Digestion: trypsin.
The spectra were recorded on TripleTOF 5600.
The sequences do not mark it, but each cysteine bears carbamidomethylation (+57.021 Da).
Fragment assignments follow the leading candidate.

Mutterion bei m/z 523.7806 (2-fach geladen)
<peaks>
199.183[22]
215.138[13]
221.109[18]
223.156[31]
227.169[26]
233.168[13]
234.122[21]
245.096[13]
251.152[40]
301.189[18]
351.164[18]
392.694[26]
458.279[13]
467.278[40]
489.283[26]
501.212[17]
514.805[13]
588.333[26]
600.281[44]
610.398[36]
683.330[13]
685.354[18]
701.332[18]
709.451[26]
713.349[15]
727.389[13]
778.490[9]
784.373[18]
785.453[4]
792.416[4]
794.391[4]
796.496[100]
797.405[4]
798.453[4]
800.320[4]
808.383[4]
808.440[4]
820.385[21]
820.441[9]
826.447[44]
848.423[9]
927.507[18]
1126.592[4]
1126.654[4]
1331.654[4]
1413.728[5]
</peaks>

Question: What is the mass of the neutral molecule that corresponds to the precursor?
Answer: 1045.547 Da, from (m/z − 1.00728) × 2.

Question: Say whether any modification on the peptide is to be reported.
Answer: Yes, oxidation on M4.

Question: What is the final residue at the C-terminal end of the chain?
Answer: T, threonine.

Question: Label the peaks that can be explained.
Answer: {"y(2)": 221.109, "y(7)": 820.385, "b(6)": 727.389, "b(7)": 826.447, "b(8)": 927.507, "b(7)-H2O": 808.440, "a(2)": 199.183, "a(7)": 798.453}

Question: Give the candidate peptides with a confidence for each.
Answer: LIPM(+15.99)QQVTT (high)